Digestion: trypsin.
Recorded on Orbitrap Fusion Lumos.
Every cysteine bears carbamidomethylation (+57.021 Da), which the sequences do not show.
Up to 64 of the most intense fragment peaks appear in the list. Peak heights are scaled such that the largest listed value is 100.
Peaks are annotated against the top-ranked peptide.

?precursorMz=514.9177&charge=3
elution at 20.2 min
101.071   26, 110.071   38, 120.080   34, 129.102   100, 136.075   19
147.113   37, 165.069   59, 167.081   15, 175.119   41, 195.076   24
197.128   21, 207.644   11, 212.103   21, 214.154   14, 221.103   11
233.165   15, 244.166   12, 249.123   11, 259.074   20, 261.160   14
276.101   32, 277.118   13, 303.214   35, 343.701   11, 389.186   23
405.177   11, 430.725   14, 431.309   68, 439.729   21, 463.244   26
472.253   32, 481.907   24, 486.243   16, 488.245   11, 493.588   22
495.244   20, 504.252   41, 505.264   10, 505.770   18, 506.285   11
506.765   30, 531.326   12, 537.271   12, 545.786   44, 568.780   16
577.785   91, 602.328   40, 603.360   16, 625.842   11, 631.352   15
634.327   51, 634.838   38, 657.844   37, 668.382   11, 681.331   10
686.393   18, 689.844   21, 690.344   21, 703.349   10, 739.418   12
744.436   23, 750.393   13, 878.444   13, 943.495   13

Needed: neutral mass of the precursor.
1541.731 Da, calculated as (m/z − 1.00728) × 3.

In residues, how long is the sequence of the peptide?
12 residues in total.

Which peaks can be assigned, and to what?
101.071 is Imm-Q; 120.080 is Imm-F; 129.102 is y1-H2O; 147.113 is y1; 207.644 is y3-NH3^2; 212.103 is b2-CH4SO; 259.074 is b2-NH3; 276.101 is b2; 303.214 is y2; 389.186 is b3; 405.177 is int(FEQ); 430.725 is y7-H2O^2; 431.309 is y3; 439.729 is y7^2; 472.253 is y8-CH4SO^2; 493.588 is parent-CH4SO^3; 495.244 is y8-H2O^2; 504.252 is y8^2; 545.786 is y9-CH4SO^2; 568.780 is y9-H2O^2; 577.785 is y9^2; 602.328 is y10-CH4SO^2; 603.360 is y5; 634.327 is y10^2; 686.393 is y6-CH4SO; 689.844 is y11-NH3^2; 690.344 is y11-NH3^2 iso1; 750.393 is y6; 878.444 is y7; 943.495 is y8-CH4SO

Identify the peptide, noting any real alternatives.
M[Oxidation]QIFEQM[Oxidation]GDKRK - 99%

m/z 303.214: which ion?
The peak at m/z 303.214 belongs to y2, i.e. the last 2 residues (RK), charge 1+.

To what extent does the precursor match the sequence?
Error in ppm: -1.1 (calculated m/z 514.9183).